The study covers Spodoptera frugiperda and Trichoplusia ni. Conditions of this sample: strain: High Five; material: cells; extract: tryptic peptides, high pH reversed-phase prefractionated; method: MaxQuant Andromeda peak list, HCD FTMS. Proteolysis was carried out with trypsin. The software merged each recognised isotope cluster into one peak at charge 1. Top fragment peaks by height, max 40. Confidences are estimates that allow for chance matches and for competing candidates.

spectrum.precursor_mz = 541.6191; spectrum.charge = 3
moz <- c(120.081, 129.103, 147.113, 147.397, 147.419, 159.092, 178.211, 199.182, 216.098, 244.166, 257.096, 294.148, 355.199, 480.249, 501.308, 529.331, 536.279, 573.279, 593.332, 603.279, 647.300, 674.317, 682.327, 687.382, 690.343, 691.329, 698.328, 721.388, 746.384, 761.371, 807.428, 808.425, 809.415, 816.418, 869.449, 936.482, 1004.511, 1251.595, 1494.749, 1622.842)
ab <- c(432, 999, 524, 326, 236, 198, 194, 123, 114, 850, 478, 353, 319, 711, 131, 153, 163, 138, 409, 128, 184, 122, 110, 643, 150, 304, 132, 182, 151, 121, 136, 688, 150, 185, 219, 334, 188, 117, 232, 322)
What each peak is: 120.081: imm F, 129.103: y1-H2O, 147.113: y1, 159.092: imm W, 244.166: y2, 355.199: y3-H2O, 501.308: y4, 682.327: y11-H2O++, 687.382: y5, 690.343: b11++, 691.329: y11++, 807.428: b7, 816.418: y6, 936.482: b8, 1004.511: y8, 1494.749: y12, 1622.842: precursor
Peptide call: KLETFSTEWKEPK (near certain)
Modifications: none
Chemical formula: C75H115N17O23
Precursor mass error: +0.2 ppm
Bonds covered: 8 of 12
Source protein: Uncharacterized protein LOC113505192 isoform X1 (LOC113505192, A0A7E5WTG3)
Observed mass: 1621.835 Da